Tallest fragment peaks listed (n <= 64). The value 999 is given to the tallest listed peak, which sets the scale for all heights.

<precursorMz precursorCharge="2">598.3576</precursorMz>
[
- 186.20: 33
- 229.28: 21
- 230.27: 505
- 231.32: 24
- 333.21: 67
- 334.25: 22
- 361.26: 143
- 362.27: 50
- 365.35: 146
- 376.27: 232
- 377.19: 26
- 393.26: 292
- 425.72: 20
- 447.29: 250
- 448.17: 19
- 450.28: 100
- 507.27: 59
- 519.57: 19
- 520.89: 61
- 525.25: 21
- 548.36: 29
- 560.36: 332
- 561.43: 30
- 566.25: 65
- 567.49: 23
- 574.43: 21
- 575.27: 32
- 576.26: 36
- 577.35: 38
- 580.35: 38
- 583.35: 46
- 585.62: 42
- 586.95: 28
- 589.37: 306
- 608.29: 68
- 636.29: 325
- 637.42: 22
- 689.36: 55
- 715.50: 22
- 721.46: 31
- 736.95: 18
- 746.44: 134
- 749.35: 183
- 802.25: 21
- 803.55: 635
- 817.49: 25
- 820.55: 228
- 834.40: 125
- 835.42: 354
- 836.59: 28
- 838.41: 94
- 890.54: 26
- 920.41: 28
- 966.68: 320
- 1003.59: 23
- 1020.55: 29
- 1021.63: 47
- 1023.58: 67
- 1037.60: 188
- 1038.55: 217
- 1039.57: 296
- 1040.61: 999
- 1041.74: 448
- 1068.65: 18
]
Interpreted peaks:
376.27	y1
447.29	y2
560.36	y3
689.36	y4
746.44	y5
803.55	y6
393.26	b1
450.28	b2
507.27	b3
636.29	b4
749.35	b5
820.55	b6
608.29	a4
589.37	precursor-H2O++
377.19	y1 iso1
448.17	y2 iso1
561.43	y3 iso1
637.42	b4 iso1
Top hit: [TMT6plex]-YGGQ[Deamidated]LAK[TMT6plex]
Chance of being right: 99%
PTMs: a TMT 6/10/11-plex tag on the N-terminus, deamidation on Q4 and a TMT 6/10/11-plex tag on K7 | Monoisotopic mass: 1194.7014 Da | Explained intensity: 40% | Backbone bonds with an ion: 6 of 6 | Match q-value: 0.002 | Protein: Acetyl-CoA synthetase (PAPYR_6378, A0ABQ8UIG0) | Taxon: Paratrimastix pyriformis | Residues whose order the peaks leave open: none

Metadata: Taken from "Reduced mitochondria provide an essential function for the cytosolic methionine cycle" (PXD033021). Organism of origin: Paratrimastix pyriformis. Recorded for this sample: material: cells; tmt channels: differential centrifugation subcellular fractions (LOPIT). Protein digestion was performed with trypsin. Fragmentation was carried out by CID, with Orbitrap Fusion as the instrument. Fragment m/z values are accurate only to about 0.5.